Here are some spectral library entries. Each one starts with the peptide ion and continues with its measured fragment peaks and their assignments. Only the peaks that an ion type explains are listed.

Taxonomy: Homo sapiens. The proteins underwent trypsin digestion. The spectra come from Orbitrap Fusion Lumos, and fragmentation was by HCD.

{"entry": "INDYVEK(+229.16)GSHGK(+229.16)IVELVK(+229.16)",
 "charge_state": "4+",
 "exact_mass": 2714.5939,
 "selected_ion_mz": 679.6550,
 "moz": [110.071,136.075,228.134,230.170,343.162,376.276,393.141,475.345,588.430,661.429,661.766,672.457,672.959,704.443,717.474,737.467,740.987,791.823,813.013,813.514,830.163],
 "height": [29,39,27,100,73,78,21,47,42,31,49,71,77,48,49,24,33,22,34,59,25],
 "label": ["imm(H)","imm(Y)","b2","intact tag","b3","y1","internal NDY","y2","y3","y12 3+","y12 3+ 13C","y8 2+","y8 2+ 13C","y13 3+","y4","y14 3+","y9 2+","y15 3+","y11 2+","y11 2+ 13C","y16 3+"]}
Confidence: secure

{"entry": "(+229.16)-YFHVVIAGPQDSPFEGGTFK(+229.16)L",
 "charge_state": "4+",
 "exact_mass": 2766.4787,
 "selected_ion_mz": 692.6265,
 "moz": [120.080,136.075,217.133,226.118,230.170,245.128,339.184,341.145,374.172,388.718,398.167,438.252,489.359,494.795,530.314,540.302,558.824,636.424,671.387,677.361,737.475,763.402,763.904,776.431,794.493,833.506,851.516,875.497,962.552,980.559,988.579,989.581,1059.615,1116.636],
 "height": [98,41,63,32,93,28,80,33,29,100,25,88,84,36,23,31,81,66,24,75,25,30,53,64,39,36,89,71,24,38,47,47,42,28],
 "label": ["imm(F)","imm(Y)","internal PF-CO","internal PQ","intact tag","internal PF","b3 2+","internal PQD","internal PFE","b4 2+","internal GPQD","b5 2+","y2","b6 2+","b7 2+","b2","b8 2+","y3","b10 2+","b3","y4","b12-H2O 2+","b12-NH3 2+","b4","y5","y6-H2O","y6","b5","y7-H2O","y7","b6","b6 13C","b7","b8"]}
Confidence: secure

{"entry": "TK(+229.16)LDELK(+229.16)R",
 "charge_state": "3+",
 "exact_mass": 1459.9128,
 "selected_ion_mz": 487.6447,
 "moz": [158.092,175.118,230.170,323.235,378.751,387.756,436.756,445.269,459.313,481.642,481.972,501.812,515.351,572.399,628.434,687.424,788.467,816.466,872.503],
 "height": [5,27,33,17,8,100,4,5,27,4,5,4,13,8,4,55,4,12,4],
 "label": ["y1-NH3","y1","intact tag","y3 2+","y4-H2O 2+","y4 2+","y5-NH3 2+","y5 2+","b2","prec-H2O 3+","prec-NH3 3+","y6 2+","y2-NH3","b3","y3-NH3","b4","a5","b5","y5-NH3"]}
Confidence: secure